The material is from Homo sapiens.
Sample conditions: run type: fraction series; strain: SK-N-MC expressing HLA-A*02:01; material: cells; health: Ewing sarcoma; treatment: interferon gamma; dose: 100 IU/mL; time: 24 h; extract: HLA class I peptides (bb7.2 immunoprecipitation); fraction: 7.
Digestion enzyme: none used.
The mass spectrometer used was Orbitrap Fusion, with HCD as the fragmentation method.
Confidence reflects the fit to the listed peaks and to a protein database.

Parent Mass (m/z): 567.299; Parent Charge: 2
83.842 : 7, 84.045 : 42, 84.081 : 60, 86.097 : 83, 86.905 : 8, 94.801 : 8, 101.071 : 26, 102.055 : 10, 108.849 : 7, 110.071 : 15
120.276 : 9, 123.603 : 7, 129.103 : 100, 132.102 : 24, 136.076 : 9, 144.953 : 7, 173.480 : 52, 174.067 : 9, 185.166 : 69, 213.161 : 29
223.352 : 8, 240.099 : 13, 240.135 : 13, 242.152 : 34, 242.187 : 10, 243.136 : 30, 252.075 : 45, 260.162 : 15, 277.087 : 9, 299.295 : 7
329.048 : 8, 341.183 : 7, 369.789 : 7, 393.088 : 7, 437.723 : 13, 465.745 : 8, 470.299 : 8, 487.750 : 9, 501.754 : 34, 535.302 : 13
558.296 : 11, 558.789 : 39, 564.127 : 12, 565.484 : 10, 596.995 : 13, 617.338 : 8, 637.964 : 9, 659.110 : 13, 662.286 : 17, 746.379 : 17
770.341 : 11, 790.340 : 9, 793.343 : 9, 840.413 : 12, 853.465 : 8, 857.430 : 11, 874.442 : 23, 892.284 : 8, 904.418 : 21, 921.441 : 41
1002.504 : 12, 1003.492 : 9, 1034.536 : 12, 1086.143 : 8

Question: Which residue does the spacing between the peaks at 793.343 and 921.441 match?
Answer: Difference 128.098, in line with lysine (K) (residue mass 128.095).

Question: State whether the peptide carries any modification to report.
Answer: Yes. On the peptide: oxidation on M5.

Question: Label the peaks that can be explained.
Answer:
| m/z | ion |
|---|---|
| 132.102 | y1 +L |
| 260.162 | y2 +Q |
| 793.343 | y6 |
| 921.441 | y7 +K |
| 1034.536 | y8 +L |
| 213.161 | b2 +VL |
| 470.299 | b4 +KE |
| 617.338 | b5 +M(ox) |
| 746.379 | b6 +E |
| 874.442 | b7 +Q |
| 437.723 | b7²⁺ |
| 1002.504 | b8 +Q |
| 501.754 | b8²⁺ |
| 242.152 | y2-H2O |
| 243.136 | y2-NH3 |
| 904.418 | y7-NH3 |
| 185.166 | a2 |
| 535.302 | precursor-CH4SO²⁺ |
| 558.296 | precursor-H2O²⁺ |
| 558.789 | precursor-NH3²⁺ |
| 242.187 | int. LK |
| 277.087 | int. EM(ox) |
| 84.045 | imm E-H2O |
| 84.081 | imm K-NH3 |
| 86.097 | imm L/I |
| 101.071 | imm Q |
| 102.055 | imm E |

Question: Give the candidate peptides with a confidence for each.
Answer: VLKEM(ox)EQQL (confident)